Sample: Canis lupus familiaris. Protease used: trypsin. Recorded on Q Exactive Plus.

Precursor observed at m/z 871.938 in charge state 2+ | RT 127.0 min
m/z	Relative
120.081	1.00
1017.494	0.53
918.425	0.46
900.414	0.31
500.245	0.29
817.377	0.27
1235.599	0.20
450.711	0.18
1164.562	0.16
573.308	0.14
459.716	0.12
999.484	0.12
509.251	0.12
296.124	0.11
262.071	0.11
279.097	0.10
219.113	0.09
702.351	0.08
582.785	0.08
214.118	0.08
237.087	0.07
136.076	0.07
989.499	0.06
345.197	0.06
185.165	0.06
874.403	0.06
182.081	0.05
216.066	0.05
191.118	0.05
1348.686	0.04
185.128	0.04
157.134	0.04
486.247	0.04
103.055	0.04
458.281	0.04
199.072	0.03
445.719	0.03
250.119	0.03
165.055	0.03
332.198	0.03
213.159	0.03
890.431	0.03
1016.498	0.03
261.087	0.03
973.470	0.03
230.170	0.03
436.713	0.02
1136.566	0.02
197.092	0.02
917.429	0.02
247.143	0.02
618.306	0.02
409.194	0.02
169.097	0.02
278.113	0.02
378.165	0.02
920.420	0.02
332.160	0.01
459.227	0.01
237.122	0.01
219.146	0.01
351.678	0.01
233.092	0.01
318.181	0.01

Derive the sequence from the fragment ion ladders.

Since the precursor at m/z 871.938 has charge 2+, its neutral mass is 1741.861 Da.

b-ion series, N-terminus onward, starting at 1.007 (a proton):
b1 345.197: +344.190 = D with the terminal +229.16
b2 458.281: +113.084 = L/I
b3 573.308: +115.027 = D
b4 702.351: +129.043 = E
b5 817.377: +115.026 = D
b6 918.425: +101.048 = T
b7 1017.494: +99.069 = V
b8 1164.562: +147.068 = F
b9 1235.599: +71.037 = A
b10 1348.686: +113.087 = L/I
Delta mass, final b ion to full peptide (MH+ minus water): 376.17 = an unassigned stretch

Result: [TMT6plex]-DLDEDTVFAL(376.17 Da), incomplete where a mass is shown. Leu and Ile weigh the same, so both are written L.

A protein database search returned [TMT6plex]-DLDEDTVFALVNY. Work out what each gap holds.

The gap of 376.17 is VNY, calculated 376.175.
The whole peptide comes to 1741.861 Da, against 1741.861 measured.

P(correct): 0.99
Interpreted peaks: 182.081 y(1) | 296.124 y(2) | 345.197 b(1) | 458.281 b(2) | 573.308 b(3) | 702.351 b(4) | 817.377 b(5) | 918.425 b(6) | 1017.494 b(7) | 1164.562 b(8) | 1235.599 b(9) | 1348.686 b(10) | 278.113 y(2)-H2O | 279.097 y(2)-NH3 | 378.165 y(3)-NH3 | 900.414 b(6)-H2O | 999.484 b(7)-H2O | 890.431 a(6) | 989.499 a(7) | 1136.566 a(8) | 157.134 int AL-CO | 185.128 int AL | 185.165 int LV-CO | 191.118 int FA-CO | 213.159 int LV | 214.118 int VN | 219.113 int FA | 247.143 int VF | 318.181 int VFA | 332.198 int FAL | 120.081 imm(F) | 136.076 imm(Y) | 230.170 tag ion